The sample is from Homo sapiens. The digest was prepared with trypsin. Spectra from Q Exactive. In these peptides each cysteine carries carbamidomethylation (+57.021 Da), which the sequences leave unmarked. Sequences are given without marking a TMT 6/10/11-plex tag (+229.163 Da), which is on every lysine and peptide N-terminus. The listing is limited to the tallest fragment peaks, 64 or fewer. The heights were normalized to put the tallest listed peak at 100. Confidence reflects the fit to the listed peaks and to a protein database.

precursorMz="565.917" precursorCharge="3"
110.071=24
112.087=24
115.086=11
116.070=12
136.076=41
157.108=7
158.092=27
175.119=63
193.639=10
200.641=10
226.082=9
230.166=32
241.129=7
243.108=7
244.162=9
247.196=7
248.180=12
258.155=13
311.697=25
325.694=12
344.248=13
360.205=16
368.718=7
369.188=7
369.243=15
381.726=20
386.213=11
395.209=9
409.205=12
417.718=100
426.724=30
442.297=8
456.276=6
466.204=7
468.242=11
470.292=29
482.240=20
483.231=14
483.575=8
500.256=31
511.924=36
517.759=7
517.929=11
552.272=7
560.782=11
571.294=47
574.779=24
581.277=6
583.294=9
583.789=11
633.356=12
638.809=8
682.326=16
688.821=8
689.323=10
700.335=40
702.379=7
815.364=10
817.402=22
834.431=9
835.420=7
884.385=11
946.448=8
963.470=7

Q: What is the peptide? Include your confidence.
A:
1) RTYS(+79.97)DEANQM(+15.99)R - 0.99

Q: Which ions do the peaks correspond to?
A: 417.72 [b5-H3PO4++] | 175.12 [y1] | 571.29 [y5-CH4SO] | 136.08 [imm. Y] | 700.34 [y6-CH4SO] | 500.26 [y4-CH4SO] | 470.29 [b2-NH3] | 158.09 [y1-NH3] | 574.78 [b8-H3PO4++] | 112.09 [imm. R-NH3] | 482.24 [b6-H3PO4++] | 360.21 [b4-H3PO4++] | 258.16 [y2-CH4SO] | 325.69 [b3++] | 633.36 [b3-NH3] | 386.21 [y3-CH4SO] | 815.36 [y7-CH4SO] | 193.64 [b1++] | 244.16 [b2++] | 834.43 [b5-H3PO4] | 638.81 [b9-H3PO4++] | 157.11 [y1-H2O] | 517.76 [b7-H3PO4++] | 963.47 [b6-H3PO4]

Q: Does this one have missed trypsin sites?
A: Total missed: 1 (after R1).

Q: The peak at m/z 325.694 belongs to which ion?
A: m/z 325.694 = b3++; the first 3 residues (RTY), charge 2+.

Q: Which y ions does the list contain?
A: y1.

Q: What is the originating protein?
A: Rab11 family-interacting protein 5 (RAB11FIP5, Q9BXF6), residues 304 to 314.